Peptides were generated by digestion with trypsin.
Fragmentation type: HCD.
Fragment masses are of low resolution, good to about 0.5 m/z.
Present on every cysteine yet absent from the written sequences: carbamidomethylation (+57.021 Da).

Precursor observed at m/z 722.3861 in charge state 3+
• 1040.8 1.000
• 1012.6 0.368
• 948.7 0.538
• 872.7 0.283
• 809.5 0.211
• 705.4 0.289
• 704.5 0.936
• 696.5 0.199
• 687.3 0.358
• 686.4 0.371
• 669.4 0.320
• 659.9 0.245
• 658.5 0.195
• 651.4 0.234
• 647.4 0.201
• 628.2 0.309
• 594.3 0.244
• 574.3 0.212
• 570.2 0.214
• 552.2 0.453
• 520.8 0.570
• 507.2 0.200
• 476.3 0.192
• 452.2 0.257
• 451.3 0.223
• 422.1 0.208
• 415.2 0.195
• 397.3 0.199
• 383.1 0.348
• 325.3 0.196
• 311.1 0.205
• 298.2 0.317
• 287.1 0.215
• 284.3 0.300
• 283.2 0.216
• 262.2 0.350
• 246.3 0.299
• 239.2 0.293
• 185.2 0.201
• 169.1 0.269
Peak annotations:
| m/z | ion |
|---|---|
| 246.3 | y2 |
| 658.5 | y6 |
| 872.7 | y8 |
| 1040.8 | y10 |
| 1012.6 | b11 |
| 507.2 | b11^2 |
| 647.4 | b14^2 |
| 311.1 | b4-NH3 |
| 809.5 | b9-NH3 |
Likeliest peptide: GAAQANAELGELPADVADLIVK - 0.60
Measured neutral mass: 2164.136 Da